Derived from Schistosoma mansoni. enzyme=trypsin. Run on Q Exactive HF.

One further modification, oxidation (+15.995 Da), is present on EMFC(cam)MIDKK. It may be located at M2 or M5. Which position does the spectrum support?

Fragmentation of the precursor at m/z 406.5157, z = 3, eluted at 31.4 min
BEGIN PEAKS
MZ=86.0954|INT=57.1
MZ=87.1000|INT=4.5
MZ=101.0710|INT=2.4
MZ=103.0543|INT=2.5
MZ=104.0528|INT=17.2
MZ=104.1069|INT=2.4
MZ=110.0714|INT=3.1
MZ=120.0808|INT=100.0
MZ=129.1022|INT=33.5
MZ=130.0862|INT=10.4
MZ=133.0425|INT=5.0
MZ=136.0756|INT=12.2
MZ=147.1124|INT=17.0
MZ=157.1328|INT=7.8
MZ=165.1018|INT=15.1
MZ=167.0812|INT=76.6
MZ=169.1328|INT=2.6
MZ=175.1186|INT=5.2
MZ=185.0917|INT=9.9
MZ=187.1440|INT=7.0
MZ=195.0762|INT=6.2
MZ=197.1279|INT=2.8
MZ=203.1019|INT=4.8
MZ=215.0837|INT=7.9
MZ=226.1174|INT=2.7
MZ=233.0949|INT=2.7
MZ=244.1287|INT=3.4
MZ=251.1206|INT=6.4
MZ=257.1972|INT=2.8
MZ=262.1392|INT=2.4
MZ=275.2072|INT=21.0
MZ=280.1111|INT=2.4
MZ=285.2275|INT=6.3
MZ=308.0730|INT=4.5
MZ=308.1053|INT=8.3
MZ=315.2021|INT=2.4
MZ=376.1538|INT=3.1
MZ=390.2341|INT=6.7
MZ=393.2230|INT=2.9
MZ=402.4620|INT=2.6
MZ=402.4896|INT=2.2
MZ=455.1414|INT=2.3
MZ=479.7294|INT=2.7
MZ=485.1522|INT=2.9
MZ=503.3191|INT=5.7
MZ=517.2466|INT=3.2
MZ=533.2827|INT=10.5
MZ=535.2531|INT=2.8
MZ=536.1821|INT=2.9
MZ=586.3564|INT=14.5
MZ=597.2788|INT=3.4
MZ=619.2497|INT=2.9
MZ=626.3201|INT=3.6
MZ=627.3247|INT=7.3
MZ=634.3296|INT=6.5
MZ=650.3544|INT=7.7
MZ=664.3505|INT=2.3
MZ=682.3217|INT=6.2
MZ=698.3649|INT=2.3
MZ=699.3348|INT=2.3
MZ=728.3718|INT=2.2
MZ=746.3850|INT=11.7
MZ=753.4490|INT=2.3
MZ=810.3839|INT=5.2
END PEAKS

The ions y5 at 650.3544 and y6 at 810.3839 fit M5 and not M2. It sits on M5: EMFC(cam)M(ox)IDKK.

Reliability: 99%
Peak identities: immonium L/I (86.0954) | immonium L/I iso1 (87.1000) | immonium M (104.0528) | immonium F (120.0808) | y1-H2O (129.1022) | y1-NH3 (130.0862) | immonium C(cam) (133.0425) | y1 (147.1124) | a2 (233.0949) | int DK (244.1287) | y2-H2O (257.1972) | y2 (275.2072) | int FC(cam)-CO (280.1111) | int C(cam)M(ox) (308.0730) | int FC(cam) (308.1053) | int M(ox)ID (376.1538) | y3 (390.2341) | int FC(cam)M(ox) (455.1414) | y4 (503.3191) | int C(cam)M(ox)ID (536.1821) | y5-CH4SO (586.3564) | y5 (650.3544) | y6-CH4SO (746.3850) | y6 (810.3839)